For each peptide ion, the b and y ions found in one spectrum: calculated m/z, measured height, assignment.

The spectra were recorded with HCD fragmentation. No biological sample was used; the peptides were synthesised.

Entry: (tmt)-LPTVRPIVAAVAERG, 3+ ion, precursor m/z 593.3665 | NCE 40
181.095 60 y_3++
232.140 370 y_2
343.254 889 b_1
398.766 400 b_5++
432.220 110 y_4
503.834 40 b_7++
531.289 90 y_5
541.355 420 b_3
553.368 80 b_8++
569.838 70 y_11++
588.887 230 b_9++
602.326 220 y_6
619.372 70 y_12++
624.406 589 b_10++
640.423 170 b_4
673.363 420 y_7
673.940 410 b_11++
709.458 210 b_12++
718.423 839 y_14++
772.431 360 y_8
773.980 130 b_13++
885.515 120 y_9
982.568 999 y_10

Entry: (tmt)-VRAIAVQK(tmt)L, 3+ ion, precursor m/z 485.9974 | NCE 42
132.102 100 y_1
243.174 440 b_2++
245.184 20 y_2++
278.692 150 b_3++
329.239 140 b_1
335.234 180 b_4++
370.753 300 b_5++
420.287 150 b_6++
484.316 260 b_7++
485.340 120 b_2
486.326 999 y_7++
489.360 629 y_2
556.377 70 b_3
564.377 40 y_8++
617.418 490 y_3
669.461 100 b_4
716.487 200 y_4
740.498 280 b_5
787.524 190 y_5
839.566 160 b_6
900.608 60 y_6
967.625 190 b_7
971.645 40 y_7

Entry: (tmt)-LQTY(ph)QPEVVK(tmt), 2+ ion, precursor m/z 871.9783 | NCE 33
343.254 589 b_1
376.276 999 y_1
471.313 470 b_2
475.344 440 y_2
572.361 200 b_3
574.413 320 y_3
800.508 929 y_5
815.390 190 b_4
928.567 120 y_6
943.449 559 b_5
1169.544 180 b_7
1171.596 80 y_7
1268.613 200 b_8
1272.644 170 y_8
1367.681 230 b_9

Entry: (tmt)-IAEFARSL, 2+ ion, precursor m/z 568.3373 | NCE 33
132.102 80 y_1
219.134 350 y_2
375.235 40 y_3
414.291 250 b_2
446.272 50 y_4
459.274 999 b_6++
502.790 290 b_7++
543.334 649 b_3
593.341 350 y_5
690.402 400 b_4
722.383 180 y_6
761.440 300 b_5

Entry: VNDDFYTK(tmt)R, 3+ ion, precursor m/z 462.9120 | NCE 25
175.119 20 y_1
214.119 60 b_2
317.216 40 y_3++
329.146 10 b_3
398.748 70 y_4++
472.282 190 y_5++
529.795 150 y_6++
587.309 619 y_7++
644.330 999 y_8++

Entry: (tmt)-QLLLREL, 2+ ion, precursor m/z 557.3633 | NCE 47
132.102 110 y_1
261.145 20 y_2
358.229 949 b_1
417.246 150 y_3
427.295 80 b_5++
471.313 999 b_2
530.330 110 y_4
584.397 619 b_3
643.414 110 y_5
697.481 130 b_4
756.498 70 y_6

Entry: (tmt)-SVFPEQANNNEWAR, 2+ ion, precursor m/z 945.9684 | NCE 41
175.119 320 y_1
246.156 60 y_2
317.202 999 b_1
416.271 629 b_2
432.235 220 y_3
561.278 60 y_4
563.339 440 b_3
789.434 110 b_5
903.407 40 y_7
917.493 70 b_6
974.444 70 y_8
988.530 30 b_7
1102.502 100 y_9
1231.545 30 y_10
1328.598 190 y_11
1475.666 50 y_12
1574.735 10 y_13

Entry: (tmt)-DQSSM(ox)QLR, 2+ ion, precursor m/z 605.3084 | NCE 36
175.119 999 y_1
288.203 120 y_2
345.197 669 b_1
416.262 130 y_3
560.288 340 b_3
647.320 669 b_4
737.361 70 y_6
794.355 220 b_5
865.420 170 y_7
922.414 240 b_6
1035.498 70 b_7